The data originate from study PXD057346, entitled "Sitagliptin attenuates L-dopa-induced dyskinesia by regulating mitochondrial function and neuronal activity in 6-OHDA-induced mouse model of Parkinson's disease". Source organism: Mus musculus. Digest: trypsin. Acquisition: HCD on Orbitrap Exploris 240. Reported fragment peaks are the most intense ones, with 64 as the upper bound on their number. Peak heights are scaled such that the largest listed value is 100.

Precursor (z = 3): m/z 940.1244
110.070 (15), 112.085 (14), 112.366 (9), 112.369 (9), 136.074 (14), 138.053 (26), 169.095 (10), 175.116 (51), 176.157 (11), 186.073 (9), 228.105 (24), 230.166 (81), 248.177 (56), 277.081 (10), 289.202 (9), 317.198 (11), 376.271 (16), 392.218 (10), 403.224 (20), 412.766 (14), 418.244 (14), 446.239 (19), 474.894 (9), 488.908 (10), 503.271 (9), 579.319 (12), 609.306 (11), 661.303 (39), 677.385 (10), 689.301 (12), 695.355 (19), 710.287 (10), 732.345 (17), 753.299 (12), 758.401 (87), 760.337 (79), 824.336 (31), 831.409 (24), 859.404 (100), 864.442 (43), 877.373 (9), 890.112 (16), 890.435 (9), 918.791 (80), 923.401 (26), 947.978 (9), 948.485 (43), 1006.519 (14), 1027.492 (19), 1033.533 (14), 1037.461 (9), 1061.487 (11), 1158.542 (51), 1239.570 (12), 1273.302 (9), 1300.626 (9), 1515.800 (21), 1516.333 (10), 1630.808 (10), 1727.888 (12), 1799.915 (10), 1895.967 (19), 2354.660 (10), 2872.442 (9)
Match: [+229.1629]-SEM[+15.9949]C[+57.0215]AVPAPDK[+229.1629]PALSEEEVER (confidence 99%)
Formula: C113[13C]8H198N28[15N]2O42S2
Calculated monoisotopic mass: 2817.3930 Da
Error: -14.8 ppm
Matched intensity: 67%
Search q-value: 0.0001
Observed mass: 2817.351 Da
Peak assignments:
| m/z | ion |
|---|---|
| 112.09 | immonium R-NH3 |
| 175.12 | y1 |
| 230.17 | cleaved tag |
| 289.20 | a1 |
| 317.20 | b1 |
| 403.22 | y3 |
| 418.24 | a2 |
| 446.24 | b2 |
| 661.30 | y5 |
| 689.30 | b4-CH4SO |
| 753.30 | b4 |
| 758.40 | y11^2+ |
| 760.34 | b5-CH4SO |
| 824.34 | b5 |
| 859.40 | b6-CH4SO |
| 864.44 | y13^2+ |
| 877.37 | y7 |
| 918.79 | precursor-CH4SO^3+ |
| 923.40 | b6 |
| 948.49 | y15^2+ |
| 1027.49 | b8-CH4SO |
| 1033.53 | y17^2+ |
| 1061.49 | y9 |
| 1158.54 | y10 |
| 1239.57 | b10-CH4SO |
| 1515.80 | y11 |
| 1630.81 | y12 |
| 1727.89 | y13 |
| 1895.97 | y15 |